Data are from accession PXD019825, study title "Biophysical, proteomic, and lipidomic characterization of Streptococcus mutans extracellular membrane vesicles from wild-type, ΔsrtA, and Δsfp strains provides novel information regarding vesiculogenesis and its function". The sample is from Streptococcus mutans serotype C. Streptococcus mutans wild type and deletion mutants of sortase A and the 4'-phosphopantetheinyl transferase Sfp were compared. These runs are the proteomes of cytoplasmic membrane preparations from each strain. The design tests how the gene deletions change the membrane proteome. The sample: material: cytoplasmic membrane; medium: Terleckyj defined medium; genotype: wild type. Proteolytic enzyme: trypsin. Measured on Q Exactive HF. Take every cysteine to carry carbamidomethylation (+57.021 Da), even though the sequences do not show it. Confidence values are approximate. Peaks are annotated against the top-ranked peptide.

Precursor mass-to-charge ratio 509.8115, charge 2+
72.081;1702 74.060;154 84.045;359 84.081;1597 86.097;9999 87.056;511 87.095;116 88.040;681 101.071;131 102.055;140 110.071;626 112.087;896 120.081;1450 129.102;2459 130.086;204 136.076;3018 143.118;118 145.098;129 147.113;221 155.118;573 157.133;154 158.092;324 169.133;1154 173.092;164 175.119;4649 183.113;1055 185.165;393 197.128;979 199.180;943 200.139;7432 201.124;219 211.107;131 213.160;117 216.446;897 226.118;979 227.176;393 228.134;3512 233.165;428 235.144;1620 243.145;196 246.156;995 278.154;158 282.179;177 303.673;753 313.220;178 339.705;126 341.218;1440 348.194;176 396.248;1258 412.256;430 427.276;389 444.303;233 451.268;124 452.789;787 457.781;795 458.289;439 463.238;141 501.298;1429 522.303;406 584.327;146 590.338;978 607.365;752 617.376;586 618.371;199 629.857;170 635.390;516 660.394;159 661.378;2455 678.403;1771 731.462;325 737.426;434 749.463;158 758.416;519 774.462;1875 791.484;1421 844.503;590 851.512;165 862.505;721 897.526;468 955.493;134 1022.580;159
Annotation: 86.097: immonium L/I, 87.056: a1+, 112.087: immonium R-NH3, 136.076: immonium Y, 158.092: y1-NH3+, 175.119: y1+, 199.180: int. LL-CO, 200.139: a2+, 211.107: b2-NH3+, 227.176: int. LL, 228.134: b2+, 313.220: a3+, 339.705: y5++, 341.218: b3+, 348.194: int. LAY, 396.248: y6++, 412.256: b4+, 427.276: y3-NH3+, 444.303: y3+, 452.789: y7++, 501.298: prec-NH3++, 590.338: y4-NH3+, 607.365: y4+, 661.378: y5-NH3+, 678.403: y5+, 774.462: y6-NH3+, 791.484: y6+, 844.503: b7+
Top hit: NLLAYLRR
Assignment confidence: confident
Chemical formula: C46H79N15O11 | Mass error: +0.1 ppm | Backbone bonds with an ion: 6 of 7 | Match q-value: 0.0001 | From protein: Small ribosomal subunit protein uS15 (rpsO, Q8DWB3) | Residues: 65-72 | Measured neutral mass: 1017.608 Da | Order not fixed by the main ion series: L6-R7